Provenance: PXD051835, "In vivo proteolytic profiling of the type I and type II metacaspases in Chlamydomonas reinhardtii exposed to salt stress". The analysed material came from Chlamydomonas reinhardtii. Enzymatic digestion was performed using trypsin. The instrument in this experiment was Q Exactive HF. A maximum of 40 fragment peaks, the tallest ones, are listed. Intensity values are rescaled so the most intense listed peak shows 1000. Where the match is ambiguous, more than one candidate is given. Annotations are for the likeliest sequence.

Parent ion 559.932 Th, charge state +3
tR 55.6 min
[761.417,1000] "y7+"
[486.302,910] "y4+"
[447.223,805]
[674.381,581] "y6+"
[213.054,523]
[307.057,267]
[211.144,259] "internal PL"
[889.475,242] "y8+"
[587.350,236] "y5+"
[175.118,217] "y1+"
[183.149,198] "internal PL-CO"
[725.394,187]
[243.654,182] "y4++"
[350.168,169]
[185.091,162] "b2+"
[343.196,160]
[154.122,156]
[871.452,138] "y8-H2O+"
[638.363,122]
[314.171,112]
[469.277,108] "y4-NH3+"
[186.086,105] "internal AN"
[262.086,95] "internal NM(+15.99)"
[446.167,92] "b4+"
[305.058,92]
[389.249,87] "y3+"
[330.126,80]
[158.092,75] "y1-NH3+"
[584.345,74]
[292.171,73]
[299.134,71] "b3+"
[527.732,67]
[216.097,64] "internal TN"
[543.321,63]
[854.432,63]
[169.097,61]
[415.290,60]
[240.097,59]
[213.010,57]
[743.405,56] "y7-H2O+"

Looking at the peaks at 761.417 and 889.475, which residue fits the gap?
Subtraction gives 128.058, which matches the residue mass of glutamine (Q) (128.059).

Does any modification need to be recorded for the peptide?
Yes, the peptide has acetylation on the N-terminus and oxidation on M4.

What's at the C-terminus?
Arginine, R.

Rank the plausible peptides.
(+42.01)-AANM(+15.99)TNQQSSTPLTR
How sure: high

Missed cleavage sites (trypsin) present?
None present.

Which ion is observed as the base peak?
m/z 761.417 is y7+: the last 7 residues (SSTPLTR), charge 1+.

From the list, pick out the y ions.
y1, y3, y4, y5, y6, y7 and y8.